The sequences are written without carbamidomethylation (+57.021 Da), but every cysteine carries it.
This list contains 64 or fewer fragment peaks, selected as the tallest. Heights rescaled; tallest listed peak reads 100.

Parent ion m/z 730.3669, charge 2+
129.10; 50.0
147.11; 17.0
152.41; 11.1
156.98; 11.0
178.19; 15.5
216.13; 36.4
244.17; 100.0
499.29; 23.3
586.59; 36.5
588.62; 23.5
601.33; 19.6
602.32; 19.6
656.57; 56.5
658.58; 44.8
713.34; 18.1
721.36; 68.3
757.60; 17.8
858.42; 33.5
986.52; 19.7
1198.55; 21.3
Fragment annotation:
* 147.11 = y1
* 244.17 = y2
* 499.29 = y5
* 858.42 = y8
* 986.52 = y9
* 601.33 = y11^2
* 602.32 = b5
* 129.10 = y1-H2O
* 713.34 = b6-H2O
* 1198.55 = b11-H2O
* 721.36 = parent-H2O^2
* 216.13 = internal-SK
Best match: EESKKEETPGTPK, probability 0.99
Mods: none
Molecular formula: C61H102N16O25
Theoretical neutral mass: 1458.7202 Da
Bonds covered: 6 of 12
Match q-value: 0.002
Protein match: Translocation protein SEC62 (SEC62, Q99442)
Order taken from the database: S3-K4, E6-T8, P9-T11

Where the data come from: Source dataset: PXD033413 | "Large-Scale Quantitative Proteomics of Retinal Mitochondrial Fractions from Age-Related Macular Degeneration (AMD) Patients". The biological source of the sample is Homo sapiens. Recorded for this sample: material: retinal pigment epithelium, organelle-enriched fraction; clinical group: no AMD (Minnesota Grading System stage 1). Protease: trypsin. Run on Orbitrap Fusion Lumos.